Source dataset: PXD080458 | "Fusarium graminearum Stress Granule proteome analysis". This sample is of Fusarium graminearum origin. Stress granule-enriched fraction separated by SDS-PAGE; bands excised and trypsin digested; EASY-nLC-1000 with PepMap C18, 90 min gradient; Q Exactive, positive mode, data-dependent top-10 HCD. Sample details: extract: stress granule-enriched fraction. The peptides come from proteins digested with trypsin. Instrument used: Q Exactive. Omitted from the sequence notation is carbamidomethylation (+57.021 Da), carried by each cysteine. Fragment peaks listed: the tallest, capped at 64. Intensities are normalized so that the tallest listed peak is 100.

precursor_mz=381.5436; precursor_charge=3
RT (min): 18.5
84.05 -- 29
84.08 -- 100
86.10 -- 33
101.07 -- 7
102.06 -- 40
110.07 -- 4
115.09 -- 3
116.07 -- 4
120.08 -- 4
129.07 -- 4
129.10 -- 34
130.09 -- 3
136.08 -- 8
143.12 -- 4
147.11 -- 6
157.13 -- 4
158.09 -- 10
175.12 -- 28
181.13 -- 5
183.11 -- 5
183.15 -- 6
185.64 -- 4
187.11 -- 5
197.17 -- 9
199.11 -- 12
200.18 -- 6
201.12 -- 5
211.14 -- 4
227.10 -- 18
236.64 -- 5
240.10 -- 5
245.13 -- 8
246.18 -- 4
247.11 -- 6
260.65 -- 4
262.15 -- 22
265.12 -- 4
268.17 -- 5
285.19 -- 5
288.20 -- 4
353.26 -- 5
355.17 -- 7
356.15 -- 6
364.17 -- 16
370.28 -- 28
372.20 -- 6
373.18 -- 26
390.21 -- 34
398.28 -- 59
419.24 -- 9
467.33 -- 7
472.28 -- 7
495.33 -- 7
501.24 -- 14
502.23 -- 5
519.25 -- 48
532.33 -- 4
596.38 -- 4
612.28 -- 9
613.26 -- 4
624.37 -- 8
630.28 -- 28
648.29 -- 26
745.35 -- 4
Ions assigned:
imm. K-NH3 84.08
b4 398.28
y4 519.25
imm. E 102.06
y3 390.21
imm. L/I 86.10
imm. E-H2O 84.05
y5-H2O 630.28
a4 370.28
y1 175.12
y5 648.29
y6(2+) 373.18
y2 262.15
internal PE 227.10
y6-H2O(2+) 364.17
y4-H2O 501.24
internal PE-CO 199.11
y1-NH3 158.09
b6 624.37
y2-NH3 245.13
imm. Q 101.07
a5 467.33
b5 495.33
a2 200.18
internal PEE 356.15
y3-H2O 372.20
b3 285.19
b3-NH3 268.17
y4-NH3 502.23
a6 596.38
b2-NH3 211.14
y6 745.35
Possible sequences:
1. KVGIPEEQSR - 0.99
Modified residues: none | Elemental formula: C48H83N15O17 | Mass error: -0.1 ppm | Bond coverage: 7 of 9 | From protein: Sphingolipid C9-methyltransferase 2 (MT2, I1RNL0) | Species: Gibberella zeae | Precursor neutral mass: 1141.609 Da